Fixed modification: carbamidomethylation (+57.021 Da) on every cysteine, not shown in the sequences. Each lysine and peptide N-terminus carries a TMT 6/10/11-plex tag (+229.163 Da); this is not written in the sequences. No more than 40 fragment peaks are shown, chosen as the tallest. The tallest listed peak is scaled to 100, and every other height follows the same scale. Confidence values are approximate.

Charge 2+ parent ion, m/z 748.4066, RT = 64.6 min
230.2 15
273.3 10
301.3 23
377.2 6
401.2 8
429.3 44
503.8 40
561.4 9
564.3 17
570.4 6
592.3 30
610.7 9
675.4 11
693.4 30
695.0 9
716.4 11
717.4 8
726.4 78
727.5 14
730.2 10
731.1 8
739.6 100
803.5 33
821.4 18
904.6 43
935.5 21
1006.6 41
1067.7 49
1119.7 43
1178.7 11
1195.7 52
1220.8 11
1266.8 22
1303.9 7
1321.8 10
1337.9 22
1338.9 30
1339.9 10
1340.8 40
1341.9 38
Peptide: AQYTGANALTTR
Chance of being right: 0.99
Mods: only the fixed ones | Theoretical neutral mass: 1494.7993 Da | Precursor mass error: -0.5 ppm | Matched intensity: 63% | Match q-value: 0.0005 | Precursor neutral mass: 1494.799 Da | Peptide ends: one end was not made by the enzyme | Order taken from the database: G5-A6
Ion assignments: 377.2 y3 | 561.4 y5 | 803.5 y8 | 904.6 y9 | 1067.7 y10 | 1195.7 y11 | 301.3 b1 | 429.3 b2 | 592.3 b3 | 693.4 b4 | 821.4 b6 | 935.5 b7 | 1006.6 b8 | 1119.7 b9 | 1220.8 b10 | 1321.8 b11 | 1178.7 y11-NH3 | 1303.9 b11-H2O | 273.3 a1 | 401.2 a2 | 564.3 a3 | 675.4 y6 or b4-H2O | 739.6 parent-H2O²⁺

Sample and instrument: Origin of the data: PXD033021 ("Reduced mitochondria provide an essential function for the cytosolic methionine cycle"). The analysed material came from Paratrimastix pyriformis. Sample details: material: cells; tmt channels: differential centrifugation subcellular fractions (LOPIT). enzyme=trypsin. Precursors were fragmented using CID; instrument: Orbitrap Fusion. MS2 resolution: low (0.5 m/z tolerance).